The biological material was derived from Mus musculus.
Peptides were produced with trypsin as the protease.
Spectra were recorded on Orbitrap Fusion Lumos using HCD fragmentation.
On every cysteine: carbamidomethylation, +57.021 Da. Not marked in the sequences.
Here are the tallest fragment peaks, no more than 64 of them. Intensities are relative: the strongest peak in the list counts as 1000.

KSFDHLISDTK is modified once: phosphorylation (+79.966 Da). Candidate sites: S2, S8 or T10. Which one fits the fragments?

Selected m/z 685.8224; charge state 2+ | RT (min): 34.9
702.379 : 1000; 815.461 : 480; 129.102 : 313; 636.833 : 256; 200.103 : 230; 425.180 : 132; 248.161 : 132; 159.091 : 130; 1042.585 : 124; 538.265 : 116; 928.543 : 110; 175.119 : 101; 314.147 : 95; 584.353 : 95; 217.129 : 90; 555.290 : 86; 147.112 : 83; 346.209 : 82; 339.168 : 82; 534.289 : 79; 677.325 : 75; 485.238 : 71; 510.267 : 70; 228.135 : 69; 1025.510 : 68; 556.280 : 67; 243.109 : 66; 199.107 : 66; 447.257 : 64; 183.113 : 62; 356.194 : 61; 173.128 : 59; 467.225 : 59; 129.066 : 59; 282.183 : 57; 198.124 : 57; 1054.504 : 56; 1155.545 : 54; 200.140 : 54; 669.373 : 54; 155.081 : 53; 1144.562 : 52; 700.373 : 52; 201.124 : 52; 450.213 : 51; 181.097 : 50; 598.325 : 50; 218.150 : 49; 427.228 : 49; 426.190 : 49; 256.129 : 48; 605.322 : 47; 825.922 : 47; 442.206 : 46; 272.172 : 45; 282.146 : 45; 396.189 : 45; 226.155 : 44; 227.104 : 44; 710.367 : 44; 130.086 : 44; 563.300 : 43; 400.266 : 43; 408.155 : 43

For y4 at 450.213, y9^2+ at 538.265 and y5 at 563.300, S2 gives a match and placement on S8 gives none. The assignment to S2 agrees with y2 at 248.161, y4 at 450.213 and y9^2+ at 538.265, while the assignment to T10 does not. The modification is assigned to S2: KS(ph)FDHLISDTK.

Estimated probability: 99%
Peak assignments: y1 = 147.112; y2 = 248.161; y4 = 450.213; y5 = 563.300; y9^2+ = 538.265; y1-H2O = 129.102; y1-NH3 = 130.086; y10-H3PO4 = 1144.562; b2-H3PO4 = 198.124; b6-H3PO4 = 710.367; b9-H3PO4 = 1025.510; p-H3PO4^2+ = 636.833
Likely interfering peptide: GAAQNIIPASTGAAK/2 at m/z 685.38, with b2 = 129.066; b3 = 200.103; y2 = 218.150; y4 = 346.209; b5 = 442.206; y5 = 447.257; y6 = 534.289; b6 = 555.290; y7 = 605.322; y8 = 702.379; y9 = 815.461; y10 = 928.543; y11 = 1042.585